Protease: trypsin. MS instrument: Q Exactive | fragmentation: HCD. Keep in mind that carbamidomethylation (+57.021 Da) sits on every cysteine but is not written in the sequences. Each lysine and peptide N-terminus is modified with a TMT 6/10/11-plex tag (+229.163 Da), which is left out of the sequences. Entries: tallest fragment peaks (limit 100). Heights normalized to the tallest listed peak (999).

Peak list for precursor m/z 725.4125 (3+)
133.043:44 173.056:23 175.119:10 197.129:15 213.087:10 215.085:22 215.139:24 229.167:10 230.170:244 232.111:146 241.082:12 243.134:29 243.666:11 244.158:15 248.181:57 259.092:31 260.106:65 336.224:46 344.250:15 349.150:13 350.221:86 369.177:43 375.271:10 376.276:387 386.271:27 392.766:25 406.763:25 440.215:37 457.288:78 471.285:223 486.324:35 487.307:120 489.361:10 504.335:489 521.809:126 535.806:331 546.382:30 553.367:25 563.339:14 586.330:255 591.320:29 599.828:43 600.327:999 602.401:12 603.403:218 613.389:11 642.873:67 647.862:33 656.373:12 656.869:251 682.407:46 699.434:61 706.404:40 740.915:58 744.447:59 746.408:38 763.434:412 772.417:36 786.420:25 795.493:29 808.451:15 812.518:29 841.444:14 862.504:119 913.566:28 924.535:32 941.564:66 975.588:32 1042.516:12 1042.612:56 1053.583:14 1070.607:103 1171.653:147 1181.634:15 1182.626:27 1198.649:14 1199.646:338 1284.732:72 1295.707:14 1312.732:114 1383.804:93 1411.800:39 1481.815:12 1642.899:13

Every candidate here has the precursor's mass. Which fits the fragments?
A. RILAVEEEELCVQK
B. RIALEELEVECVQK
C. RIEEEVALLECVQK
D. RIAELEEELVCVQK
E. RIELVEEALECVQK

Answer: D
b and y ions that find a matching peak: 8 for A, 12 for B, 8 for C, 22 for D and 8 for E.

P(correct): 99%
Fragment assignments:
| m/z | ion |
|---|---|
| 133.043 | imm(C(cam)) |
| 215.139 | EL-CO internal |
| 230.170 | intact tag |
| 232.111 | VC-CO internal |
| 241.082 | EE-H2O internal |
| 243.134 | EL internal |
| 244.158 | y2-NH3 2+ |
| 259.092 | EE internal |
| 260.106 | VC internal |
| 350.221 | b4 2+ |
| 376.276 | y1 |
| 386.271 | b1 |
| 406.763 | b5 2+ |
| 471.285 | b6 2+ |
| 486.324 | y2-H2O |
| 487.307 | y2-NH3 |
| 504.335 | y2 |
| 535.806 | b7 2+ |
| 553.367 | b3-NH3 |
| 591.320 | b8-H2O 2+ |
| 600.327 | b8 2+ |
| 603.403 | y3 |
| 647.862 | b9-H2O 2+ |
| 656.869 | b9 2+ |
| 682.407 | b4-NH3 |
| 699.434 | b4 |
| 706.404 | b10 2+ |
| 746.408 | y4-NH3 |
| 763.434 | y4 |
| 786.420 | b11 2+ |
| 795.493 | b5-NH3 |
| 812.518 | b5 |
| 862.504 | y5 |
| 913.566 | a6 |
| 924.535 | b6-NH3 |
| 941.564 | b6 |
| 975.588 | y6 |
| 1042.612 | a7 |
| 1053.583 | b7-NH3 |
| 1070.607 | b7 |
| 1171.653 | a8 |
| 1181.634 | b8-H2O |
| 1182.626 | b8-NH3 |
| 1199.646 | b8 |
| 1284.732 | a9 |
| 1295.707 | b9-NH3 |
| 1312.732 | b9 |
| 1383.804 | a10 |
| 1411.800 | b10 |